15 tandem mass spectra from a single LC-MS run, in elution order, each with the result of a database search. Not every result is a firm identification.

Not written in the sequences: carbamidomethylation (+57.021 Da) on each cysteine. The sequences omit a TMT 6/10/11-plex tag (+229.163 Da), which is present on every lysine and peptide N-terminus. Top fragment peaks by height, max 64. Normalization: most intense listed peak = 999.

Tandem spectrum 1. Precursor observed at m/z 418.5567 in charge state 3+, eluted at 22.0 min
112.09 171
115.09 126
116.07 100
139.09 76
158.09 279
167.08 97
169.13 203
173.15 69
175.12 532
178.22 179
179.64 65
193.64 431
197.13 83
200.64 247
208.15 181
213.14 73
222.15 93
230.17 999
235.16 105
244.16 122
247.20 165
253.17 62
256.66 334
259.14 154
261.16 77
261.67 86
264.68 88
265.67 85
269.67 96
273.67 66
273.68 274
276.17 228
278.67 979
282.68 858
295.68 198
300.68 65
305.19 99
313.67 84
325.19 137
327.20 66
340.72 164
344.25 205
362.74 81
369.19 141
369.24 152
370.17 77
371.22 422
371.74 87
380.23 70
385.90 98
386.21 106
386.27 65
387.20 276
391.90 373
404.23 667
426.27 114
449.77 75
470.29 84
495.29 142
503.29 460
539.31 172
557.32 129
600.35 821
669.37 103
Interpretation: RTS(+79.97)PVQTR
Estimated probability: 0.98
Modified residues: phosphorylation on S3
Precursor error: -0.7 ppm
Protein match: FAS-associated factor 1 (Faf1, P54731)
Protein's organism: Mus musculus
Neutral mass: 1252.648 Da
Interpreted peaks: 112.09 [imm R-NH3] | 158.09 [y1-NH3] | 169.13 [internal PV-CO] | 175.12 [y1] | 193.64 [b1^2] | 197.13 [internal PV] | 235.16 [b2-H2O^2] | 244.16 [b2^2] | 259.14 [y2-NH3] | 276.17 [y2] | 278.67 [b3-H3PO4^2] | 300.68 [y5^2] | 325.19 [internal PVQ] | 327.20 [b4-H3PO4^2] | 385.90 [prec-H3PO4^3] | 386.21 [y3-H2O] | 386.27 [b1] | 387.20 [y3-NH3] | 404.23 [y3] | 470.29 [b2-NH3] | 503.29 [y4] | 600.35 [y5] | 669.37 [y6-H3PO4]

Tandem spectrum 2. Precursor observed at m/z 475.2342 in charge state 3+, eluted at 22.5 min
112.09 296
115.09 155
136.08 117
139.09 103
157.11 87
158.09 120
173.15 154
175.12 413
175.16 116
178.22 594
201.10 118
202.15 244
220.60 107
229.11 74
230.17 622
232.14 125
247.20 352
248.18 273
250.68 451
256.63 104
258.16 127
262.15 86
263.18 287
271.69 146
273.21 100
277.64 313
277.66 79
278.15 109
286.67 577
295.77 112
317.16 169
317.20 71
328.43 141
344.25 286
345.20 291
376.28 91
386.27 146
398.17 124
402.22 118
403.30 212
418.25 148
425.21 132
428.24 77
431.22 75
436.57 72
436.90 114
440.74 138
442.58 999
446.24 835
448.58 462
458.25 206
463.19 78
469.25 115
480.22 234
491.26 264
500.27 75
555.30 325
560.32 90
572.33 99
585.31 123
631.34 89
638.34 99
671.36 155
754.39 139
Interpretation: DTPQT(+79.97)PSRGR
Estimated probability: 0.99
Modified residues: phosphorylation on T5
Precursor error: -0.8 ppm
Protein match: Serine/arginine repetitive matrix protein 2 (Srrm2, Q8BTI8)
Protein's organism: Mus musculus
Neutral mass: 1422.681 Da
Interpreted peaks: 112.09 [imm R-NH3] | 157.11 [y1-H2O] | 158.09 [y1-NH3] | 175.12 [y1] | 230.17 [tag ion] | 232.14 [y2] | 277.66 [y5-H2O^2] | 278.15 [y5-NH3^2] | 286.67 [y5^2] | 317.20 [a1] | 345.20 [b1] | 418.25 [a2] | 428.24 [b2-H2O] | 440.74 [y8-H3PO4^2] | 442.58 [prec-H3PO4^3] | 446.24 [b2] | 458.25 [y4-NH3] | 491.26 [y9-H3PO4^2] | 555.30 [y5-NH3] | 572.33 [y5] | 671.36 [b4] | 754.39 [b5-H3PO4]

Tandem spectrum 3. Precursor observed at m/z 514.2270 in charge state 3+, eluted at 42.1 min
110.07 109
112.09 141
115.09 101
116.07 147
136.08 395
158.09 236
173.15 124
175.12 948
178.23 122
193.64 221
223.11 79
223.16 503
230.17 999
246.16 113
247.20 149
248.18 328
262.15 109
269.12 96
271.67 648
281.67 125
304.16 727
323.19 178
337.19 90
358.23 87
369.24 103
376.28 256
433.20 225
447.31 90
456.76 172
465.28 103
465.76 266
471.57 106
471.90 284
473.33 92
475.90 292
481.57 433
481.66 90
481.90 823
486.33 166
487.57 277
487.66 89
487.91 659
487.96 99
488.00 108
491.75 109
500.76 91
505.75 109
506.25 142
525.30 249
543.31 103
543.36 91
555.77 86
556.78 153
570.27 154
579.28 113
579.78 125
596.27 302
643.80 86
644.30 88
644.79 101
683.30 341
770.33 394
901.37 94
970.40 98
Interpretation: RSS(+79.97)MSSYEER
Estimated probability: 0.90
Not ruled out: RS(+79.97)SMSSYEER (0.10)
The peaks do not settle the modification site.
Modified residues: phosphorylation on S3
Precursor error: +0.0 ppm
Protein match: Fasciculation and elongation protein zeta-2 (Fez2, Q6TYB5)
Protein's organism: Mus musculus
Neutral mass: 1539.659 Da
Interpreted peaks, taking the likeliest candidate: 112.09 [imm R-NH3] | 136.08 [imm Y] | 158.09 [y1-NH3] | 175.12 [y1] | 193.64 [b1^2] | 230.17 [tag ion] | 271.67 [b3-H3PO4^2] | 304.16 [y2] | 337.19 [b4-H3PO4^2] | 433.20 [y3] | 481.57 [prec-H3PO4^3] | 505.75 [b7-H3PO4^2] | 570.27 [b8-H3PO4^2] | 596.27 [y4] | 683.30 [y5] | 770.33 [y6] | 901.37 [y7] | 970.40 [y8-H3PO4]

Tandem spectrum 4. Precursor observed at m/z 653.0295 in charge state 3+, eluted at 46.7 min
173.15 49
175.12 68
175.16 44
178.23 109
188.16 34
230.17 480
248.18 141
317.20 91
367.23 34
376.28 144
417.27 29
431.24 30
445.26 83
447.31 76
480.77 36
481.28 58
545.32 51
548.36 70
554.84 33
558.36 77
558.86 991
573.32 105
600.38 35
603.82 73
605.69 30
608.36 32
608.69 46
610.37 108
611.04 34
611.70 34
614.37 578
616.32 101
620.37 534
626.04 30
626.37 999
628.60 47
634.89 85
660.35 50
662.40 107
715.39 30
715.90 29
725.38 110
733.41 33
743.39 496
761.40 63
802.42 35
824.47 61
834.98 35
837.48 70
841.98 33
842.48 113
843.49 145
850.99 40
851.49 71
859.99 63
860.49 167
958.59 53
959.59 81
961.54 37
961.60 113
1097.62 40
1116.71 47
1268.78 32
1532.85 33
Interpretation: SQQST(+79.97)PKNTAK
Estimated probability: 0.99
Modified residues: phosphorylation on T5
Precursor error: +0.9 ppm
Protein match: Bromodomain adjacent to zinc finger domain protein 1A (Baz1a, O88379)
Protein's organism: Mus musculus
Neutral mass: 1956.067 Da
Interpreted peaks: 230.17 [tag ion] | 317.20 [b1] | 376.28 [y1] | 417.27 [a2] | 445.26 [b2] | 447.31 [y2] | 545.32 [a3] | 548.36 [y3] | 558.86 [y6^2] | 573.32 [b3] | 600.38 [y7-H3PO4^2] | 620.37 [prec-H3PO4^3] | 660.35 [b4] | 662.40 [y4] | 743.39 [b5-H3PO4] | 1116.71 [y6]

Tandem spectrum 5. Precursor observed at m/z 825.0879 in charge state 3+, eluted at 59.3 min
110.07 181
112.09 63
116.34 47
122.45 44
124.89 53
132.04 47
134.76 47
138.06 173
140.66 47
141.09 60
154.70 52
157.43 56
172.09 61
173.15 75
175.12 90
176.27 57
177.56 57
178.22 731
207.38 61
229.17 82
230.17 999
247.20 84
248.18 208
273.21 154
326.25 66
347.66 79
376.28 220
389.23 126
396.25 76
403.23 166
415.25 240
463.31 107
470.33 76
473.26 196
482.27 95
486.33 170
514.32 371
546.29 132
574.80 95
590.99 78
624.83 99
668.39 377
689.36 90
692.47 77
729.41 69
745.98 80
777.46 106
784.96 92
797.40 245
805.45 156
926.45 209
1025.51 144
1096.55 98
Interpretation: GQVPGHASQGTQAVESSCSK
Estimated probability: 0.99
Modified residues: only the fixed ones
Precursor error: -0.6 ppm
Neutral mass: 2472.242 Da
Interpreted peaks: 110.07 [imm H] | 230.17 [tag ion] | 376.28 [y1] | 403.23 [b6^2] | 415.25 [b2] | 463.31 [y2] | 473.26 [b8-H2O^2] | 482.27 [b8^2] | 486.33 [a3] | 514.32 [b3] | 546.29 [b9^2] | 574.80 [b10^2] | 668.39 [b5] | 689.36 [b12^2] | 777.46 [a6] | 797.40 [y5] | 805.45 [b6] | 926.45 [y6] | 1025.51 [y7] | 1096.55 [y8]

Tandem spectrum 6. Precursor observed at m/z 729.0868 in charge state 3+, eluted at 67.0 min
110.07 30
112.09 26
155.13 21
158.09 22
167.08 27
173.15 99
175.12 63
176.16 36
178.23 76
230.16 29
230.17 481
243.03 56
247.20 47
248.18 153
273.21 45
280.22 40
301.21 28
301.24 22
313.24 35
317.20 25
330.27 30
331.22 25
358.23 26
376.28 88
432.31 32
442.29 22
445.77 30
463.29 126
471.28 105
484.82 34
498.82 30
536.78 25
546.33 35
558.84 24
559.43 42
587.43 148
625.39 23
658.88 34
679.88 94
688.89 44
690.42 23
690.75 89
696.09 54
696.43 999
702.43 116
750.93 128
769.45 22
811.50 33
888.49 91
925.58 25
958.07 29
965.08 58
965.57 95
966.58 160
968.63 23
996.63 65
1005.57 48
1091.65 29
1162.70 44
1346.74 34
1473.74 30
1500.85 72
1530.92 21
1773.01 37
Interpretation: KPSPQPS(+79.97)PPRQAK
Estimated probability: 0.90
Modified residues: phosphorylation on S7
Precursor error: -0.1 ppm
Protein match: Cyclin-K (Ccnk, O88874)
Protein's organism: Mus musculus
Neutral mass: 2184.239 Da
Interpreted peaks: 112.09 [imm R-NH3] | 230.17 [tag ion] | 376.28 [y1] | 463.29 [y6^2] | 498.82 [b5^2] | 546.33 [y8-H3PO4^2] | 559.43 [a1] | 587.43 [b1] | 658.88 [y10-H3PO4^2] | 696.43 [prec-H3PO4^3] | 750.93 [y12-H3PO4^2] | 811.50 [y5-NH3] | 925.58 [y6] | 968.63 [a5] | 996.63 [b5] | 1091.65 [y8-H3PO4] | 1162.70 [b7-H3PO4] | 1500.85 [y12-H3PO4]

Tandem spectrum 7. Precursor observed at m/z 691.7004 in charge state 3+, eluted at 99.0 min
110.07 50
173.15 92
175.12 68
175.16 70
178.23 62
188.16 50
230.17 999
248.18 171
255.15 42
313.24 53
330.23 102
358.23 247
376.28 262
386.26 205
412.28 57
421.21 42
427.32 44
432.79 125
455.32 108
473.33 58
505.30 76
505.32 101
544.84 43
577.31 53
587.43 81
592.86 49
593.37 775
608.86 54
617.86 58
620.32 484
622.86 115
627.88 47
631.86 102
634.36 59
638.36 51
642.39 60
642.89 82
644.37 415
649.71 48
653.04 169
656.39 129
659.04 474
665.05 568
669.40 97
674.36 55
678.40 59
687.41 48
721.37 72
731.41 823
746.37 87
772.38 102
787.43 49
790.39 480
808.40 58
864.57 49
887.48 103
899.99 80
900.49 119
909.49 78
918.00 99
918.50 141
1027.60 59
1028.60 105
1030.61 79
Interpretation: QFDTS(+79.97)PKPEEK
Estimated probability: 0.99
Modified residues: phosphorylation on S5
Precursor error: -0.3 ppm
Protein match: BCLAF1 and THRAP3 family member 3 (Bclaf3, A2AG58)
Protein's organism: Mus musculus
Neutral mass: 2072.079 Da
Interpreted peaks: 230.17 [tag ion] | 330.23 [a1] | 358.23 [b1] | 376.28 [y1] | 427.32 [internal PK-CO] | 455.32 [internal PK] | 505.30 [b2] | 505.32 [y2] | 544.84 [y5^2] | 593.37 [y6^2] | 620.32 [b3] | 622.86 [b7-H3PO4^2] | 627.88 [y7-H3PO4^2] | 634.36 [y3] | 659.04 [prec-H3PO4^3] | 678.40 [y8-H3PO4^2] | 721.37 [b4] | 731.41 [y4] | 790.39 [b5-H3PO4]

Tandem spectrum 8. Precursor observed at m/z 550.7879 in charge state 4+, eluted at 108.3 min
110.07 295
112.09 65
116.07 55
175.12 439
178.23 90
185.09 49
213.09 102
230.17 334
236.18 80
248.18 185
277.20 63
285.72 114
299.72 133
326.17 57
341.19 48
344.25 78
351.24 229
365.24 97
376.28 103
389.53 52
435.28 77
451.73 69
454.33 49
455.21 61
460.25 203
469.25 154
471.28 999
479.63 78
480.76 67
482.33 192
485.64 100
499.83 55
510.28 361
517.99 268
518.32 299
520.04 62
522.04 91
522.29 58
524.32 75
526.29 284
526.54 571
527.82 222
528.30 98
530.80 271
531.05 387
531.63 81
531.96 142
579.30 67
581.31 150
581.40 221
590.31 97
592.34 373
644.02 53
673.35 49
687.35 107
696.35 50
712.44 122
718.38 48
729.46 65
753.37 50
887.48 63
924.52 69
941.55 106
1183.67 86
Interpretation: RIVMPDLEPSRS(+79.97)PTHR
Estimated probability: 0.95
Modified residues: phosphorylation on S12
Precursor error: +1.7 ppm
Protein match: NK-tumor recognition protein (Nktr, P30415)
Protein's organism: Mus musculus
Neutral mass: 2199.122 Da
Interpreted peaks: 110.07 [imm H] | 112.09 [imm R-NH3] | 175.12 [y1] | 185.09 [internal PS] | 213.09 [internal PD] | 230.17 [tag ion] | 299.72 [b3^2] | 326.17 [internal PDL] | 341.19 [internal PSR] | 365.24 [b4^2] | 455.21 [internal PDLE] | 460.25 [y8-H3PO4^2] | 471.28 [b6^2] | 482.33 [b2-NH3] | 510.28 [y4] | 526.29 [prec-H3PO4^4] | 526.54 [prec-H3PO4^4+i] | 527.82 [b7^2] | 579.30 [y5-H3PO4] | 581.31 [y10-H3PO4^2] | 581.40 [b3-NH3] | 592.34 [b8^2] | 687.35 [y12-H3PO4^2] | 712.44 [b4-NH3] | 729.46 [b4] | 924.52 [b6-NH3] | 941.55 [b6] | 1183.67 [b8]

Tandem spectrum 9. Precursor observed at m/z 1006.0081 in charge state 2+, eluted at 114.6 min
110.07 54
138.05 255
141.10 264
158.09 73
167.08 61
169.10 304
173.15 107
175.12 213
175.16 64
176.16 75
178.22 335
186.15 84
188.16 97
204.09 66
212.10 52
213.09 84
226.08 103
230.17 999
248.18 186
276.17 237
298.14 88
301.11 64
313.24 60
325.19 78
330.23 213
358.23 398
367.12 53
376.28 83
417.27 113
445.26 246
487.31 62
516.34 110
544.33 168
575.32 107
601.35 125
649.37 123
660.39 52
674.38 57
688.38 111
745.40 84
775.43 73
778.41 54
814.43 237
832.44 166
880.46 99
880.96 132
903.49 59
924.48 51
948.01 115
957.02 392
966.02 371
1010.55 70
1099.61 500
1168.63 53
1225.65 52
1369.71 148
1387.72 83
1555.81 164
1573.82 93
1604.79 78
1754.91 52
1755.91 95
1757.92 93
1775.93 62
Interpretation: QSVGSGS(+79.97)PVQTVGLETR
Estimated probability: 0.99
Modified residues: phosphorylation on S7
Precursor error: +1.5 ppm
Protein match: Adenomatous polyposis coli protein (Apc, Q61315)
Protein's organism: Mus musculus
Neutral mass: 2010.002 Da
Interpreted peaks: 158.09 [y1-NH3] | 175.12 [y1] | 230.17 [tag ion] | 276.17 [y2] | 325.19 [internal PVQ] | 330.23 [a1] | 358.23 [b1] | 417.27 [a2] | 445.26 [b2] | 516.34 [a3] | 544.33 [b3] | 575.32 [y5] | 601.35 [b4] | 660.39 [a5] | 674.38 [y6] | 688.38 [b5] | 745.40 [b6] | 775.43 [y7] | 778.41 [y16-H3PO4^2] | 814.43 [b7-H3PO4] | 903.49 [y8] | 957.02 [prec-H3PO4^2] | 1010.55 [b9-H3PO4] | 1099.61 [y10] | 1168.63 [y11-H3PO4] | 1225.65 [y12-H3PO4] | 1369.71 [y14-H3PO4] | 1555.81 [y16-H3PO4]

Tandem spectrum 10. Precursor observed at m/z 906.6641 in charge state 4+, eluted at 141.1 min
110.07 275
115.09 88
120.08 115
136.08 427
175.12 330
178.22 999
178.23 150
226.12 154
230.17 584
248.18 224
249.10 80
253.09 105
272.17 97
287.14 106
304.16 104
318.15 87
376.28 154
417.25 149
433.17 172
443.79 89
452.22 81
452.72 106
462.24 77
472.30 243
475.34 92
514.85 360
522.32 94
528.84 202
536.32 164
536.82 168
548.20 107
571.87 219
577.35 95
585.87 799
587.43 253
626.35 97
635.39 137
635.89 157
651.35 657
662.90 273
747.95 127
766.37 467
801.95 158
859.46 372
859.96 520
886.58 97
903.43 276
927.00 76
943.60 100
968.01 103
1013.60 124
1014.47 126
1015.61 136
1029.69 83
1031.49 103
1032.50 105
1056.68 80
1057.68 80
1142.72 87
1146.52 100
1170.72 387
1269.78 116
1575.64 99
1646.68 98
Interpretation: GLKEGINPGYDDYADS(+79.97)DEDQHDAYLER
Estimated probability: 0.55
Not ruled out: GLKEGINPGYDDY(+79.97)ADSDEDQHDAYLER (0.40)
The peaks do not settle the modification site.
Protein match: FACT complex subunit SSRP1 (Ssrp1, Q08943)
Protein's organism: Mus musculus
Neutral mass: 3622.627 Da
Interpreted peaks, taking the likeliest candidate: 110.07 [imm H] | 136.08 [imm Y] | 175.12 [y1] | 230.17 [tag ion] | 253.09 [internal HD] | 287.14 [y2-NH3] | 304.16 [y2] | 318.15 [internal PGY] | 417.25 [y3] | 433.17 [internal PGYD] | 443.79 [b4^2] | 452.22 [y7^2] | 472.30 [b5^2] | 528.84 [b6^2] | 548.20 [internal PGYDD] | 577.35 [b7-NH3^2] | 585.87 [b7^2] | 651.35 [y5] | 662.90 [b9^2] | 766.37 [y6] | 801.95 [b11^2] | 859.46 [b12^2] | 859.96 [b12^2+i] | 886.58 [b4] | 903.43 [y7] | 943.60 [b5] | 1014.47 [y8-NH3] | 1031.49 [y8] | 1032.50 [y8+i] | 1056.68 [b6] | 1057.68 [b6+i] | 1146.52 [y9] | 1170.72 [b7]

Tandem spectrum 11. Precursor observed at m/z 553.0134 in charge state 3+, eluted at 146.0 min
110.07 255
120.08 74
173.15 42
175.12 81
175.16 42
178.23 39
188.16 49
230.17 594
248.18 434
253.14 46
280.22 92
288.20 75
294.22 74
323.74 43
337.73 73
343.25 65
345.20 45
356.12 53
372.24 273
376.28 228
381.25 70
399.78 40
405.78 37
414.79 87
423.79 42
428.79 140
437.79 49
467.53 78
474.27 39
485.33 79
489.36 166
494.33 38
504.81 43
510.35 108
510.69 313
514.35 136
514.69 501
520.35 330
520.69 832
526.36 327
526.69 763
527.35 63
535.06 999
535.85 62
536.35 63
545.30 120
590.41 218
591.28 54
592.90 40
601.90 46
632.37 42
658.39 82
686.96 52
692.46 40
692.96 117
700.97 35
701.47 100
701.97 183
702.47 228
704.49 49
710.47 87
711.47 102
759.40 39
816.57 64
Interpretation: KSS(+79.97)LLTLK
Estimated probability: 0.95
Modified residues: phosphorylation on S3
Precursor error: -0.7 ppm
Protein match: Origin recognition complex subunit 1 (Orc1, Q9Z1N2)
Protein's organism: Mus musculus
Neutral mass: 1656.018 Da
Interpreted peaks: 230.17 [tag ion] | 294.22 [b1^2] | 337.73 [b2^2] | 372.24 [b3-H3PO4^2] | 376.28 [y1] | 399.78 [y5-H2O^2] | 428.79 [b4-H3PO4^2] | 485.33 [b5-H3PO4^2] | 489.36 [y2] | 520.35 [prec-H3PO4^3] | 535.85 [b6-H3PO4^2] | 536.35 [b6-H3PO4^2+i] | 590.41 [y3] | 816.57 [y5]

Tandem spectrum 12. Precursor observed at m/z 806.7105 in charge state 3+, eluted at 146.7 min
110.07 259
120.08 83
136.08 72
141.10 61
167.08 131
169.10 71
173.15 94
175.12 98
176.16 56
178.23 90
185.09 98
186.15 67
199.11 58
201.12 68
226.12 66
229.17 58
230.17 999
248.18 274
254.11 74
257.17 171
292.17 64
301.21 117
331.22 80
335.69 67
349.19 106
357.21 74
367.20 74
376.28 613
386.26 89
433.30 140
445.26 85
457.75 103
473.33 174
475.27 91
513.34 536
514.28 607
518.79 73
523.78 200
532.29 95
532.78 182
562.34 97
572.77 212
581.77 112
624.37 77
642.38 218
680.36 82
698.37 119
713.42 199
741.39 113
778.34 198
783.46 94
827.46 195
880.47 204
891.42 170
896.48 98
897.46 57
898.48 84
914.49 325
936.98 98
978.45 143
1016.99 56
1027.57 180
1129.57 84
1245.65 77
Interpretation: TNS(+79.97)PSIS(+79.97)PSMLSNAEHK
Estimated probability: 0.50
Not ruled out: TNSPS(+79.97)IS(+79.97)PSMLSNAEHK (0.20); TNS(+79.97)PSISPS(+79.97)MLSNAEHK (0.10); TNS(+79.97)PS(+79.97)ISPSMLSNAEHK (0.10)
The peaks do not settle the modification site.
Protein match: Ataxin-2 (Atxn2, O70305)
Protein's organism: Mus musculus
Neutral mass: 2417.110 Da
Interpreted peaks, taking the likeliest candidate: 110.07 [imm H] | 167.08 [internal PS-H2O] | 185.09 [internal PS] | 201.12 [internal SI] | 230.17 [tag ion] | 257.17 [y2^2] | 331.22 [b1] | 357.21 [y4^2] | 376.28 [y1] | 445.26 [b2] | 457.75 [y6^2] | 513.34 [y2] | 624.37 [y3-H2O] | 642.38 [y3] | 698.37 [b5-H3PO4] | 713.42 [y4] | 778.34 [b5-H2O] | 827.46 [y5] | 891.42 [b6-H2O] | 896.48 [y6-H2O] | 897.46 [y6-NH3] | 914.49 [y6] | 978.45 [b7-H3PO4] | 1027.57 [y7] | 1245.65 [y9]

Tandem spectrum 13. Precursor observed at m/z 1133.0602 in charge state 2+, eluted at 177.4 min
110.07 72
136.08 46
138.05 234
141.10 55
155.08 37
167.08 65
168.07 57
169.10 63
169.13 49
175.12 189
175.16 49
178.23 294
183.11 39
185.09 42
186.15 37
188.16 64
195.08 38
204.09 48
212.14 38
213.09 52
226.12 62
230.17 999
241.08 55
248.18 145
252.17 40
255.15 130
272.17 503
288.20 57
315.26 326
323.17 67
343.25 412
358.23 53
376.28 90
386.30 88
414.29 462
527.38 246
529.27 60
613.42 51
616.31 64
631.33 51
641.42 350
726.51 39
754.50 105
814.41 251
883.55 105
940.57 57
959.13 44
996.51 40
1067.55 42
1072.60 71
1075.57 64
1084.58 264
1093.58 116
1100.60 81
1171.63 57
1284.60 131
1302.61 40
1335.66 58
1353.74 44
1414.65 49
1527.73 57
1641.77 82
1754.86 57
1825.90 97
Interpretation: IALNLEGCALS(+79.97)PTSQEPR
Estimated probability: 0.99
Modified residues: phosphorylation on S11
Precursor error: -0.7 ppm
Protein match: Opioid growth factor receptor (Ogfr, Q99PG2)
Protein's organism: Mus musculus
Neutral mass: 2264.106 Da
Interpreted peaks: 175.12 [y1] | 230.17 [tag ion] | 255.15 [y2-NH3] | 272.17 [y2] | 315.26 [a1] | 343.25 [b1] | 386.30 [a2] | 414.29 [b2] | 527.38 [b3] | 529.27 [y4] | 613.42 [a4] | 616.31 [y5] | 641.42 [b4] | 726.51 [a5] | 754.50 [b5] | 814.41 [y7] | 883.55 [b6] | 940.57 [b7] | 996.51 [y9-H3PO4] | 1067.55 [y10-H3PO4] | 1072.60 [a8] | 1100.60 [b8] | 1171.63 [b9] | 1284.60 [y12-H3PO4] | 1353.74 [b11-H3PO4]

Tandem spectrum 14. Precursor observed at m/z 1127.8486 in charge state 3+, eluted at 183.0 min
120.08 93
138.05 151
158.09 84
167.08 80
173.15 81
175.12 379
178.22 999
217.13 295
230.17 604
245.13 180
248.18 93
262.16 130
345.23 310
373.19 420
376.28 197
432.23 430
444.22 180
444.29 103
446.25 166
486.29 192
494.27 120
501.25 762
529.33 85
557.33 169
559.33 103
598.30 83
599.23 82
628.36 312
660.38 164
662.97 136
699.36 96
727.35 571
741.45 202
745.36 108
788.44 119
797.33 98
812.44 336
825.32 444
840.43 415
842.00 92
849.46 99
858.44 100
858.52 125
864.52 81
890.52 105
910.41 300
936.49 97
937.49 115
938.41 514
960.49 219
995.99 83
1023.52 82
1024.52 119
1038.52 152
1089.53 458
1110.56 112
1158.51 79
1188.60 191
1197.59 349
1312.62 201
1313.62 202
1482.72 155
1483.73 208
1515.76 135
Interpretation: SDS(+79.97)PEIPFQAATGSSDGLDSSSSGNSFVGLR
Estimated probability: 0.98
Modified residues: phosphorylation on S3
Precursor error: -0.3 ppm
Neutral mass: 3380.524 Da
Interpreted peaks: 120.08 [imm F] | 158.09 [y1-NH3] | 175.12 [y1] | 217.13 [internal PF-CO] | 230.17 [tag ion] | 245.13 [internal PF] | 345.23 [y3] | 373.19 [internal PFQ] | 432.23 [b2] | 444.22 [internal PFQA] | 444.29 [y4] | 501.25 [b3-H3PO4] | 598.30 [b4-H3PO4] | 599.23 [b3] | 660.38 [y6-H2O] | 727.35 [b5-H3PO4] | 797.33 [a5] | 825.32 [b5] | 840.43 [b6-H3PO4] | 849.46 [y8] | 910.41 [a6] | 936.49 [y9] | 937.49 [y9+i] | 938.41 [b6] | 1023.52 [y10] | 1110.56 [y11] | 1197.59 [y12] | 1312.62 [y13] | 1313.62 [y13+i] | 1482.72 [y15] | 1483.73 [y15+i]

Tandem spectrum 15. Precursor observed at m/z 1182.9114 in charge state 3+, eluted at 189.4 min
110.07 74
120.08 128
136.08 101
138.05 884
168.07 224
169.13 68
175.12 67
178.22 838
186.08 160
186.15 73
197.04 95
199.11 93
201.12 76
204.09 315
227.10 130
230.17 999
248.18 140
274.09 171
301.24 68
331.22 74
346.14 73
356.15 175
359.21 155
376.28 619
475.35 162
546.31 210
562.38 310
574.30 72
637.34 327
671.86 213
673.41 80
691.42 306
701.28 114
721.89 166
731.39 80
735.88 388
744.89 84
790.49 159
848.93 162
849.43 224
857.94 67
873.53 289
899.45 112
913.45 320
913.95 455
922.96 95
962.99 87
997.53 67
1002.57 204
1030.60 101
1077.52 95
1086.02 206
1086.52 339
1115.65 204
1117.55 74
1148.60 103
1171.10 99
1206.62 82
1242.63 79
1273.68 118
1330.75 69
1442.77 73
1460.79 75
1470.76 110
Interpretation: EGEKQQDS(+79.97)QPEEVM(+15.99)DVLEMVESVK
Estimated probability: 0.99
Modified residues: phosphorylation on S8 and oxidation on M14
Precursor error: -0.1 ppm
Protein match: Pinin (Pnn, O35691)
Protein's organism: Mus musculus
Neutral mass: 3545.712 Da
Interpreted peaks: 230.17 [tag ion] | 331.22 [a1] | 356.15 [internal PEE] | 359.21 [b1] | 376.28 [y1] | 475.35 [y2] | 562.38 [y3] | 637.34 [b7^2] | 671.86 [b8-H3PO4^2] | 673.41 [y4-H2O] | 691.42 [y4] | 735.88 [b9-H3PO4^2] | 790.49 [y5] | 848.93 [b11-H3PO4^2] | 849.43 [b11-H3PO4^2+i] | 913.45 [b12-H3PO4^2] | 913.95 [b12-H3PO4^2+i] | 962.99 [b13-H3PO4^2] | 1030.60 [b5] | 1273.68 [b7] | 1460.79 [y11-CH4SO] | 1470.76 [b9-H3PO4]

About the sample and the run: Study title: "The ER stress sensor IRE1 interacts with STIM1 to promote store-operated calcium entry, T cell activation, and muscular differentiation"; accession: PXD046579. Taxon: Mus musculus. Experimental condition: strain: mouse embryonic fibroblasts; material: cells; medium: 25 mM glucose medium; extract: Fe-NTA phosphopeptide enrichment; mixed genotypes: IRE1 knockout and IRE1 knockout with IRE1-HA re-expression. Proteolysis was carried out with trypsin. The fragmentation method was HCD, and the measurements were made on Orbitrap Fusion Lumos.